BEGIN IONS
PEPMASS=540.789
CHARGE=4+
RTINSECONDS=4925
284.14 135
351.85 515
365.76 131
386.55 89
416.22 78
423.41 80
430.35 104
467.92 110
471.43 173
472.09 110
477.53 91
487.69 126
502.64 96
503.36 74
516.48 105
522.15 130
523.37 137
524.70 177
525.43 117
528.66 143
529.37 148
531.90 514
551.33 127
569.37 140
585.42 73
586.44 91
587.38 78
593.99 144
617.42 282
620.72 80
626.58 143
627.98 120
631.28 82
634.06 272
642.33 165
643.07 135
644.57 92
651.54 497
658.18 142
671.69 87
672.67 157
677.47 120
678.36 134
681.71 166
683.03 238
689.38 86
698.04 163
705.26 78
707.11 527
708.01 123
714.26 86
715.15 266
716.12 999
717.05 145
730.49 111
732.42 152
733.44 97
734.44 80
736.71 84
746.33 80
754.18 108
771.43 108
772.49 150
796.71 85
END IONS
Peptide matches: {"LM(ox)KDIIEDVNKIYGLDHK": "99%"}
Theoretical neutral mass: 2159.1296 Da; Share of listed intensity explained: 28%; Bonds covered: 7 of 17; Source protein: Uncharacterized protein (NWMN_0948, A0A0H3KFN5); Position in protein: 75-92; Organism: Staphylococcus aureus; Observed mass: 2159.127 Da
Assignments: y2 284.14, y5 569.37, y10++ 593.99, b5 617.42, y11++ 651.54, b12++ 715.15, y12++ 716.12, b6 730.49, y6 732.42, y13++ 772.49, b13++ 796.71

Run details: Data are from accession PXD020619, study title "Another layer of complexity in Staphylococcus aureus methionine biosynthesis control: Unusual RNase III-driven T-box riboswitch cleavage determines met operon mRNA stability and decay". Derived from Staphylococcus aureus subsp. aureus str. Newman. The sample: strain: Newman; material: cells; medium: chemically defined medium without methionine; treatment: methionine addition after methionine deprivation; dose: 10 mM methionine; time: 60 min after methionine addition; method: Orbitrap Elite, label-free. Proteins were subjected to digestion with trypsin. Frag. method: CID. The fragment scans are low resolution (about ±0.5 m/z).